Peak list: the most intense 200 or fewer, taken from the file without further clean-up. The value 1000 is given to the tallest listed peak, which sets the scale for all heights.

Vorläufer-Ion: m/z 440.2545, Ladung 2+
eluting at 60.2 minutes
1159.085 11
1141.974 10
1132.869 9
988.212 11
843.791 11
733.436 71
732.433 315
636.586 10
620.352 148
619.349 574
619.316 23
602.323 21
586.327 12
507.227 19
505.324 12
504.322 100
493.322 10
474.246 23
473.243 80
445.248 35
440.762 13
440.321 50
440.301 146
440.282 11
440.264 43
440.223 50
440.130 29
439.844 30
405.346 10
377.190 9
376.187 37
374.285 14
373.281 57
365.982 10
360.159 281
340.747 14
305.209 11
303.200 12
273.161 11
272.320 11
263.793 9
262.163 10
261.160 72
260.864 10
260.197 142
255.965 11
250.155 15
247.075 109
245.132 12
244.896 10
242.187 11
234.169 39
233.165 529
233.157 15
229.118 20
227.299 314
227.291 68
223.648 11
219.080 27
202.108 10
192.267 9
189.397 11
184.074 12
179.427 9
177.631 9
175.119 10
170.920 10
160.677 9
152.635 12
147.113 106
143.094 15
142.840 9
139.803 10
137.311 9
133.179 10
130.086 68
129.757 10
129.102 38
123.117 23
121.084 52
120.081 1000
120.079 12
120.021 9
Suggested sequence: FLDMLIK
Confidence: secure
Elemental formula: C42H70N8O10S
Precursor mass error: +1.0 ppm
Bond coverage: 6 of 6
Protein match: Apolipoprotein B-100 (APOB, P04114)
Position in protein: 2419-2425
Taxon: Homo sapiens
Order taken from the database: none
Peak annotations: Imm-F 120.08 | Imm-F isotope 121.08 | y(1)-H2O 129.10 | y(1)-NH3 130.09 | y(1) 147.11 | internal-DM-CO 219.08 | internal-LD 229.12 | a(2) 233.17 | a(2) isotope 234.17 | y(2)-H2O 242.19 | internal-ML 245.13 | internal-DM 247.08 | y(2) 260.20 | b(2) 261.16 | b(2) isotope 262.16 | internal-LDM 360.16 | y(3) 373.28 | y(3) isotope 374.29 | b(3) 376.19 | b(3) isotope 377.19 | internal-LDML 473.24 | internal-LDML isotope 474.25 | y(4) 504.32 | y(4) isotope 505.32 | b(4) 507.23 | y(5)-NH3 602.32 | y(5) 619.35 | y(5) isotope 620.35 | y(6) 732.43 | y(6) isotope 733.44

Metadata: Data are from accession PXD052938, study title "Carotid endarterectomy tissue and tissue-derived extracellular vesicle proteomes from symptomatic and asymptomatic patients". Organism(s): Homo sapiens. Enzyme used for proteolysis: trypsin. The instrument was Orbitrap Exploris 480, and the fragmentation method was HCD.